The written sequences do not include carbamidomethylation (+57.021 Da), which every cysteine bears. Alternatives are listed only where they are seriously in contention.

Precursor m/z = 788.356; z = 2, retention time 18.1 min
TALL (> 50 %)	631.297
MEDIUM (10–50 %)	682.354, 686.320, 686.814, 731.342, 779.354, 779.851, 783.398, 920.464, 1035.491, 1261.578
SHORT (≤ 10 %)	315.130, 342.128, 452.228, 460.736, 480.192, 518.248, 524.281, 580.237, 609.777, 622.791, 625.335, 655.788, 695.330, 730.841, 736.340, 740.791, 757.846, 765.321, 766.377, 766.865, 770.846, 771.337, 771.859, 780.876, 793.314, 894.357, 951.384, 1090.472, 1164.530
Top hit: DAQPEDHTGTYSVR
Conf.: 0.99
PTMs: none; Calculated monoisotopic mass: 1574.6961 Da; Cleavages seen: 10 of 13; Precursor neutral mass: 1574.697 Da; Order taken from the database: Y11-R14
Labelled peaks:
315.130 b3
342.128 int(PED)
452.228 y8-NH3++
460.736 y8++
518.248 y9++
524.281 y4
580.237 int(PEDHT)
622.791 y11-NH3++
625.335 y5
631.297 y11++
682.354 y6
686.320 y12-H2O++
686.814 y12-NH3++
695.330 y12++
730.841 y13++
731.342 y13++ isotope
765.321 a7
766.377 y7-NH3
779.354 p-H2O++
779.851 p-NH3++
783.398 y7
793.314 b7
894.357 b8
920.464 y8
951.384 b9
1035.491 y9
1164.530 y10
1261.578 y11

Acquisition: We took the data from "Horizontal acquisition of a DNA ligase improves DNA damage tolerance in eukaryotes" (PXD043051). Origin (species): Adineta vaga. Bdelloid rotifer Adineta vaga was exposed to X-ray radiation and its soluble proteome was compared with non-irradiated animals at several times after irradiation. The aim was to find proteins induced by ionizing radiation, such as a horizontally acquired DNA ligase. Conditions of this sample: material: whole animal soluble protein extract. Digestion: trypsin. Which instrument? timsTOF Pro.